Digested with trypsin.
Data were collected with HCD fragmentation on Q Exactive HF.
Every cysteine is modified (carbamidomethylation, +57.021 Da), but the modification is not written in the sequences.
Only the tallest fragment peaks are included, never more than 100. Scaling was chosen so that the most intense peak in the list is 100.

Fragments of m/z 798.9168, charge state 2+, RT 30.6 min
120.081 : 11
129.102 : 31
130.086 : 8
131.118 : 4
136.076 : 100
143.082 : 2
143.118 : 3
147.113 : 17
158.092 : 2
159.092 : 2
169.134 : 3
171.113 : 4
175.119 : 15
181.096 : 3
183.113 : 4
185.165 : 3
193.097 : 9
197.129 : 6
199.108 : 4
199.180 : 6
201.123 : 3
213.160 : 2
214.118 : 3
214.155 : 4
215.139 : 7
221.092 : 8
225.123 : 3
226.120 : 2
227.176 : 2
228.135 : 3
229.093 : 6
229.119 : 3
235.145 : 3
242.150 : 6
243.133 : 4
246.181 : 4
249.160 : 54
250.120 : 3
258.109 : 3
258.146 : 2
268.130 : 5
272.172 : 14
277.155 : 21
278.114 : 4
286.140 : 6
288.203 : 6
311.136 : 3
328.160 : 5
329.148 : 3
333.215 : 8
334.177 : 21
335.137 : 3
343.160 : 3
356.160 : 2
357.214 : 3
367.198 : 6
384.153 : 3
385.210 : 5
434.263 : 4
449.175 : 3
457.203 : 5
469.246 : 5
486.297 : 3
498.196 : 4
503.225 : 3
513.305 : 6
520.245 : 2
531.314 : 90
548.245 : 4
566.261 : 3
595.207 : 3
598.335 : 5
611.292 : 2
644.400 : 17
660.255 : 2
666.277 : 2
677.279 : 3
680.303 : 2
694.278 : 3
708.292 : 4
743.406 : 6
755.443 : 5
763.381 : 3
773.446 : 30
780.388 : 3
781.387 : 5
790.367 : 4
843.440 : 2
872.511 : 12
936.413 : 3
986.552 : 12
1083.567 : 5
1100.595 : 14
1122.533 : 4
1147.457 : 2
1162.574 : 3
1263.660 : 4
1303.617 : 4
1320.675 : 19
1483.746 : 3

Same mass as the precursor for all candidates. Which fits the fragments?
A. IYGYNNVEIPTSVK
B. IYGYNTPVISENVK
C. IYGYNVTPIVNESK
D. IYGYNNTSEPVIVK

Candidate A, IYGYNNVEIPTSVK. b and y ions that find a matching peak: 15 for A, 10 for B, 9 for C and 11 for D.

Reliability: 0.99
Fragment annotation: 129.10 [y1-H2O]; 130.09 [y1-NH3]; 136.08 [Y immonium]; 147.11 [y1]; 171.11 [int. PT-CO]; 181.10 [int. PT-H2O]; 193.10 [int. YG-CO]; 199.11 [int. PT]; 201.12 [int. VE-CO]; 214.12 [int. NV]; 215.14 [int. EI-CO]; 221.09 [int. YG]; 225.12 [int. EI-H2O]; 229.09 [int. NN]; 229.12 [int. VE]; 243.13 [int. EI]; 246.18 [y2]; 249.16 [a2]; 250.12 [int. YN-CO]; 268.13 [int. PTS-H2O]; 277.16 [b2]; 278.11 [int. YN]; 286.14 [int. PTS]; 328.16 [int. NNV]; 333.22 [y3]; 334.18 [b3]; 335.14 [int. GYN]; 343.16 [int. NVE]; 384.15 [int. YGY]; 385.21 [int. PTSV]; 434.26 [y4]; 457.20 [int. NNVE]; 498.20 [int. YGYN]; 513.31 [y5-H2O]; 531.31 [y5]; 644.40 [y6]; 773.45 [y7]; 872.51 [y8]; 936.41 [b8-NH3]; 986.55 [y9]; 1083.57 [y10-NH3]; 1100.60 [y10]; 1263.66 [y11]; 1320.68 [y12]; 1483.75 [y13]